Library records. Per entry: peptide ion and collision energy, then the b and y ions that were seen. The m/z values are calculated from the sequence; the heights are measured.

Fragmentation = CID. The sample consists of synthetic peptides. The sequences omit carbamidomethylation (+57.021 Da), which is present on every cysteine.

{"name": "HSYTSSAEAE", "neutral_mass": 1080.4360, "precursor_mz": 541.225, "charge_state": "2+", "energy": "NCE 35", "mz": [219.098, 348.140, 367.659, 388.162, 419.177, 432.180, 467.699, 489.209, 506.209, 576.241, 593.241, 663.273, 694.289, 734.310, 863.353, 934.390], "y": [220, 60, 20, 10, 30, 210, 999, 40, 30, 50, 30, 40, 10, 140, 699, 569], "annotation": ["y(2)+", "y(3)+", "b(7)++", "b(3)+", "y(4)+", "b(8)++", "b(9)++", "b(4)+", "y(5)+", "b(5)+", "y(6)+", "b(6)+", "y(7)+", "b(7)+", "b(8)+", "b(9)+"]}

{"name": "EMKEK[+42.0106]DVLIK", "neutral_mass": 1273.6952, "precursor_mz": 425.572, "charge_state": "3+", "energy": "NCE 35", "mz": [147.113, 187.144, 236.678, 260.197, 261.090, 294.192, 344.670, 373.281, 379.245, 389.185, 402.184, 443.766, 472.349, 507.813, 508.260, 518.228, 564.802, 573.334, 587.376], "y": [240, 50, 140, 280, 30, 90, 10, 999, 120, 20, 20, 40, 400, 250, 140, 60, 10, 30, 669], "annotation": ["y(1)+", "y(3)++", "y(4)++", "y(2)+", "b(2)+", "y(5)++", "b(5)++", "y(3)+", "y(6)++", "b(3)+", "b(6)++", "y(7)++", "y(4)+", "y(8)++", "b(8)++", "b(4)+", "b(9)++", "y(9)++", "y(5)+"]}

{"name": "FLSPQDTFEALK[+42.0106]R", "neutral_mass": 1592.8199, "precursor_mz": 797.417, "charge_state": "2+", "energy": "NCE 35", "mz": [261.160, 345.224, 348.192, 445.245, 453.756, 458.309, 511.269, 529.346, 573.303, 575.299, 623.825, 658.388, 667.341, 688.330, 710.361, 723.883, 789.378, 805.457, 906.504, 936.446, 1021.531, 1065.489, 1136.526, 1149.590, 1246.643, 1249.610, 1333.675, 1419.715, 1446.759], "y": [30, 50, 40, 30, 10, 50, 10, 100, 20, 80, 999, 260, 649, 60, 20, 50, 260, 100, 100, 20, 100, 20, 30, 30, 190, 40, 160, 50, 30], "annotation": ["b(2)+", "y(2)+", "b(3)+", "b(4)+", "y(7)++", "y(3)+", "y(8)++", "y(4)+", "b(5)+", "y(9)++", "y(10)++", "y(5)+", "y(11)++", "b(6)+", "b(12)++", "y(12)++", "b(7)+", "y(6)+", "y(7)+", "b(8)+", "y(8)+", "b(9)+", "b(10)+", "y(9)+", "y(10)+", "b(11)+", "y(11)+", "b(12)+", "y(12)+"]}

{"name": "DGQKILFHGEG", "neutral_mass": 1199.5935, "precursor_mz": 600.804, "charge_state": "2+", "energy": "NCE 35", "mz": [173.056, 205.082, 262.103, 271.650, 273.619, 301.114, 328.192, 386.703, 399.162, 401.727, 429.209, 450.751, 470.256, 498.767, 514.780, 542.293, 543.291, 546.231, 563.288, 655.377, 659.315, 772.399, 802.446, 900.494, 939.505, 996.526, 1028.552], "y": [50, 20, 50, 30, 10, 100, 30, 30, 340, 30, 110, 70, 360, 270, 260, 310, 999, 430, 679, 300, 380, 450, 410, 230, 150, 60, 20], "annotation": ["b(2)+", "y(2)+", "y(3)+", "b(5)++", "y(5)++", "b(3)+", "b(6)++", "y(7)++", "y(4)+", "b(7)++", "b(4)+", "y(8)++", "b(8)++", "b(9)++", "y(9)++", "b(5)+", "y(10)++", "y(5)+", "b(10)++", "b(6)+", "y(6)+", "y(7)+", "b(7)+", "y(8)+", "b(8)+", "b(9)+", "y(9)+"]}

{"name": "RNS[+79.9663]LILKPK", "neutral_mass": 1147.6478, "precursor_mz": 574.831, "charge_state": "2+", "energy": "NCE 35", "mz": [244.166, 271.151, 276.121, 299.718, 332.663, 356.260, 372.261, 389.205, 438.150, 439.759, 453.252, 485.345, 496.781, 501.778, 551.234, 598.429, 664.318, 711.513, 777.402, 878.511, 905.497, 992.554, 1002.550], "y": [789, 150, 40, 30, 40, 140, 250, 100, 60, 30, 360, 490, 190, 280, 100, 70, 290, 230, 509, 90, 999, 40, 50], "annotation": ["y(2)+", "b(2)+", "b(4)++", "y(5)++", "b(5)++", "y(6)++", "y(3)+", "b(6)++", "b(3)+", "y(7)++", "b(7)++", "y(4)+", "y(8)++", "b(8)++", "b(4)+", "y(5)+", "b(5)+", "y(6)+", "b(6)+", "y(7)+", "b(7)+", "y(8)+", "b(8)+"]}

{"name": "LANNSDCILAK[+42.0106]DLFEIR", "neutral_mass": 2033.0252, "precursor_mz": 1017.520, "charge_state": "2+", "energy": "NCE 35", "mz": [288.203, 299.171, 413.214, 417.246, 500.246, 564.314, 615.273, 677.398, 679.324, 775.304, 792.425, 868.438, 873.922, 888.388, 925.459, 960.978, 962.531, 1001.472, 1033.568, 1072.509, 1146.652, 1242.615, 1259.736, 1357.642, 1419.766, 1470.726, 1534.793, 1617.794, 1621.825, 1735.868, 1746.837, 1859.921], "y": [50, 10, 30, 240, 30, 280, 70, 300, 10, 40, 949, 30, 20, 90, 150, 20, 679, 150, 999, 110, 749, 210, 160, 100, 190, 90, 140, 100, 80, 30, 60, 80], "annotation": ["y(2)+", "b(3)+", "b(4)+", "y(3)+", "b(5)+", "y(4)+", "b(6)+", "y(5)+", "b(12)++", "b(7)+", "y(6)+", "y(14)++", "b(15)++", "b(8)+", "y(15)++", "y(16)++", "y(7)+", "b(9)+", "y(8)+", "b(10)+", "y(9)+", "b(11)+", "y(10)+", "b(12)+", "y(11)+", "b(13)+", "y(12)+", "b(14)+", "y(13)+", "y(14)+", "b(15)+", "b(16)+"]}